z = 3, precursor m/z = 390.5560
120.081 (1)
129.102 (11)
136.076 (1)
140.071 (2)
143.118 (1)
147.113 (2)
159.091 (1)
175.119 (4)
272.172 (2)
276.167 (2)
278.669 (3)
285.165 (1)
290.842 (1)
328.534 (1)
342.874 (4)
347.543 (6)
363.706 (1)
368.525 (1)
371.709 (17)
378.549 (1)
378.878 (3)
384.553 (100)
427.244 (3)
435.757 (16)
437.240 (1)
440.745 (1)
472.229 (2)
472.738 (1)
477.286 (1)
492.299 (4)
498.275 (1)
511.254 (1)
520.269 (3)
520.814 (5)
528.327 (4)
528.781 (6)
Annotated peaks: y1 +R 175.119, y2 +P 272.172, y4^2+ +QR 278.669, y5^2+ +W 371.709, y6^2+ +K 435.757, y6^3+ 290.842, y7^2+ +I 492.299, y7^3+ 328.534, y8^2+ +G 520.814, y8^3+ 347.543, b8^2+ 498.275, y6-17^2+ 427.244, b7-18^2+ 440.745, precursor-18^3+ 384.553, internal QR 285.165, imm(W) 159.091
Candidate: EGIKWQRPR
Estimated probability: 99%
Calculated mass: 1168.6465 Da; Precursor error: -0.3 ppm; Bond coverage: 7 of 8; Precursor neutral mass: 1168.646 Da; Order taken from the database: Q6-R7

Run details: Recorded for this sample: run type: standard. Spectra were acquired by HCD fragmentation. No biological sample was used; the peptides were synthesised.